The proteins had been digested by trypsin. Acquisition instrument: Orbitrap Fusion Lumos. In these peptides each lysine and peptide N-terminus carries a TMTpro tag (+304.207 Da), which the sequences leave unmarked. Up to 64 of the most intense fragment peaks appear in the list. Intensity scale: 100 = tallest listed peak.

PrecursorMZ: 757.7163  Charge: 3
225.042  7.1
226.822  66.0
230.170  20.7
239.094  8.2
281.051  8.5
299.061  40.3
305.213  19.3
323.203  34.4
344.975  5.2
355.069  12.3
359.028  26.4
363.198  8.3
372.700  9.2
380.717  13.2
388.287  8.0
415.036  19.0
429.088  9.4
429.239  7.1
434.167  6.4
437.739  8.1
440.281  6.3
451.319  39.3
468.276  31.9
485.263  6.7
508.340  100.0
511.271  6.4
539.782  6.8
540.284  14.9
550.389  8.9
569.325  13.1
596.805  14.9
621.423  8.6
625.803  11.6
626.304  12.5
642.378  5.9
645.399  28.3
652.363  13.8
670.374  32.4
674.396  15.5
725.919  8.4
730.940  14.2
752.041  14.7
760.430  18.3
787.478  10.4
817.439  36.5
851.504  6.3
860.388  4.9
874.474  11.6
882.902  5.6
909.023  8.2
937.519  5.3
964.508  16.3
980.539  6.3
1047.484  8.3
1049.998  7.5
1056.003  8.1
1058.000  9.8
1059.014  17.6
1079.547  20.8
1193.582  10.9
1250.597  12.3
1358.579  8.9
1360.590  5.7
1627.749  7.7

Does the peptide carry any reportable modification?
No modifications to list.

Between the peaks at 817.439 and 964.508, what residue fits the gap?
The step is 147.069; phenylalanine (F) has residue mass 147.068 and matches it.

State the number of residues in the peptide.
14 amino acid residues.

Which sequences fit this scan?
1) YTTFFDNGFNDHGK - secure, 99%

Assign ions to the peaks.
305.213 [whole tag], 323.203 [y3++], 380.717 [y4++], 434.167 [FDNG internal], 437.739 [y5++], 440.281 [a1], 451.319 [y1], 468.276 [b1], 508.340 [y2], 511.271 [y6++], 539.782 [y7++], 569.325 [b2], 596.805 [y8++], 642.378 [a3], 645.399 [y3], 652.363 [b3-H2O], 670.374 [b3], 752.041 [precursor-NH3+++], 760.430 [y4], 817.439 [b4], 874.474 [y5], 964.508 [b5], 1079.547 [b6], 1193.582 [b7], 1250.597 [b8]